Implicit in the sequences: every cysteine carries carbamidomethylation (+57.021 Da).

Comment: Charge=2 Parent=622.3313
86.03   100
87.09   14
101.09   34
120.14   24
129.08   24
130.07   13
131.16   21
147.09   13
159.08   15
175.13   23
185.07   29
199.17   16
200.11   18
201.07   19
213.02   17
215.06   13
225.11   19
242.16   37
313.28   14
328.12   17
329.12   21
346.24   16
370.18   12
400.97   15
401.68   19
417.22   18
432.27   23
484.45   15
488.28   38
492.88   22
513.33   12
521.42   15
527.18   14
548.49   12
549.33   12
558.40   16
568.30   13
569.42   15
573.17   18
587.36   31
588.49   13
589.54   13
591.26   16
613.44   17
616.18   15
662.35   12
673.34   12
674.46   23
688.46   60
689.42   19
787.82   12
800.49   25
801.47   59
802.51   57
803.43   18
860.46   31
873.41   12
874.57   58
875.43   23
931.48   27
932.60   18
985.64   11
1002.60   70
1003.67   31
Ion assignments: y1 +R at 175.13 | y3 +GN at 346.24 | y4 +A at 417.22 | y5 +A at 488.28 | y6 +V at 587.36 | y7 +T at 688.46 | y8 +W at 874.57 | y9 +Q at 1002.60 | b2 +LQ at 242.16 | b3 +Q at 370.18 | y3-H2O at 328.12 | b2-NH3 at 225.11 | p-H2O++ at 613.44 | Imm-W at 159.08 | y6 isotope at 588.49 | y7 isotope at 689.42 | y8 isotope at 875.43 | y9 isotope at 1003.67
Best candidate: LQQWTVAAGNR
Match confidence: secure
Molecular formula: C54H86N18O16 | Mass error: +0.9 ppm | Share of listed intensity explained: 35% | Cleavages seen: 8 of 10 | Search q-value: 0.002 | From protein: Polypeptide n-acetylgalactosaminyltransferase 12, putative (TGME49_258770, A0A125YYQ7) | Residues: 490-500 | Observed mass: 1242.648 Da | Residues whose order the peaks leave open: L1-Q2, G9-N10

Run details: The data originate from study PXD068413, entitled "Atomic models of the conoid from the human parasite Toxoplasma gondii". Sample organism: Toxoplasma gondii. Cryo-EM structures of the Toxoplasma gondii conoid complexes were determined and conoid proteins identified. Proteomics of isolated conoid preparations (gel-separated, pooled sections) supported protein identification; a single run is deposited. The sample was digested using trypsin. MS used: Orbitrap Eclipse. Expect fragment mass errors of up to 0.5 m/z.